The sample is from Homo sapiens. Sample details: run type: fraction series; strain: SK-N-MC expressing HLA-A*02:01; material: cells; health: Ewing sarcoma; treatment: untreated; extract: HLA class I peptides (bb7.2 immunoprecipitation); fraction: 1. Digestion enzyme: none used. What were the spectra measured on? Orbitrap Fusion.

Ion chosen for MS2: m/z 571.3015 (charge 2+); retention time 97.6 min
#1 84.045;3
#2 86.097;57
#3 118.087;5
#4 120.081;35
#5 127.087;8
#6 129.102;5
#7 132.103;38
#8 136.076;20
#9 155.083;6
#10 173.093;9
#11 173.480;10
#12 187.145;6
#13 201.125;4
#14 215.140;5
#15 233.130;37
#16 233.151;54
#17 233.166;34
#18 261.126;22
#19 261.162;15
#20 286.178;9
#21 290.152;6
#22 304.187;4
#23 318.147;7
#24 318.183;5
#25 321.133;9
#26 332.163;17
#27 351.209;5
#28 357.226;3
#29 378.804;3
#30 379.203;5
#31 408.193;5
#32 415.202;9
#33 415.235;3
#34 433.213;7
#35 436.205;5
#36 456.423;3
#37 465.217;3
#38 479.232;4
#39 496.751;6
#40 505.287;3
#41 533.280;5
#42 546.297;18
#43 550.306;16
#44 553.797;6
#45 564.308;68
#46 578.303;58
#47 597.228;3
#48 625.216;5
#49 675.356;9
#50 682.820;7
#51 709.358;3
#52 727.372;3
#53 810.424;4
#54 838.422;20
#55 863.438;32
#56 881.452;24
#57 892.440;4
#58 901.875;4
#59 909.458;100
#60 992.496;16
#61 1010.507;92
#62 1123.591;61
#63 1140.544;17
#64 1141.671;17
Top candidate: FLGPYPYATL
How sure: near certain, 99%
PTMs: none | Elemental formula: C58H80N10O14 | Calculated monoisotopic mass: 1140.5855 Da | Mass error: +2.5 ppm | Backbone bonds with an ion: 8 of 9 | Protein match: Protein AAR2 homolog (AAR2, Q9Y312) | Residues: 121-130 | Protein's organism: Homo sapiens | Neutral mass: 1140.588 Da | Residues whose order the peaks leave open: F1-L2
What each peak is: immonium L/I 86.097, immonium F 120.081, int. GP-28 127.087, y1 132.103, immonium Y 136.076, int. GP 155.083, int. AT 173.093, y2-18 215.140, int. PY-28 233.130, y2 233.151, a2 233.166, int. PY 261.126, b2 261.162, y3-18 286.178, y3 304.187, int. GPY 318.147, b3 318.183, int. PYA 332.163, int. GPYP 415.202, b4 415.235, int. PYAT 433.213, y5-18 546.297, a5 550.306, y5 564.308, b5 578.303, b6 675.356, y6-18 709.358, y6 727.372, a7 810.424, b7 838.422, y8-18 863.438, y8 881.452, b8 909.458, b9-18 992.496, b9 1010.507